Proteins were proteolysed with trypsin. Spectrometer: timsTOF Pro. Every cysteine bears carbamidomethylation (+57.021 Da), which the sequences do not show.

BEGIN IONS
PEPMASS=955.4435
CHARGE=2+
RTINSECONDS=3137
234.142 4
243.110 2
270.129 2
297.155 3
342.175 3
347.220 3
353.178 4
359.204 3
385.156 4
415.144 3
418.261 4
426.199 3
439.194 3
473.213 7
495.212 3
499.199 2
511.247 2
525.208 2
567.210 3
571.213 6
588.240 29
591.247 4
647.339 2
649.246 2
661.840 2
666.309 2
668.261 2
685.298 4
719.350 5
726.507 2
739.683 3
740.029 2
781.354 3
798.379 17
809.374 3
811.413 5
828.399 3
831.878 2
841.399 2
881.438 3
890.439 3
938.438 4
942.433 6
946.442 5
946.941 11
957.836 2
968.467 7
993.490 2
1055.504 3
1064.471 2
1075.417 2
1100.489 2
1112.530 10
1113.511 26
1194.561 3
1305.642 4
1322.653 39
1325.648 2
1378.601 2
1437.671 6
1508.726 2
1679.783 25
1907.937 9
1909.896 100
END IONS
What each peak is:
* 234.142 = y(2)+ +SK
* 418.261 = y(4)+ +AL
* 647.339 = y(6)+ +ND
* 881.438 = y(8)+ +AY
* 968.467 = y(9)+ +S
* 1055.504 = y(10)+ +S
* 1112.530 = y(11)+ +G
* 1322.653 = y(13)+ +PI
* 661.840 = y(13)++
* 1437.671 = y(14)+ +D
* 719.350 = y(14)++
* 1508.726 = y(15)+ +A
* 1679.783 = y(17)+ +GN
* 473.213 = b(5)+
* 588.240 = b(6)+ +D
* 685.298 = b(7)+ +P
* 798.379 = b(8)+ +I
* 942.433 = b(10)+ +GS
* 1100.489 = b(12)+ +SA
* 1305.642 = y(13)-NH3+
* 831.878 = y(17)-NH3++
* 270.129 = b(3)-H2O+
* 385.156 = b(4)-NH3+
* 571.213 = b(6)-NH3+
* 668.261 = b(7)-NH3+
* 781.354 = b(8)-NH3+
* 946.442 = parent-H2O++
* 946.941 = parent-NH3++
* 1909.896 = parent+
* 243.110 = GNA internal
* 342.175 = VGNA internal
Likeliest peptide: MVGNADPIGSSAYNDALSK (prob. 99%)
Modifications: none
Calculated monoisotopic mass: 1908.8887 Da
Explained intensity: 73%
Backbone bonds with an ion: 13 of 18
Precursor neutral mass: 1908.872 Da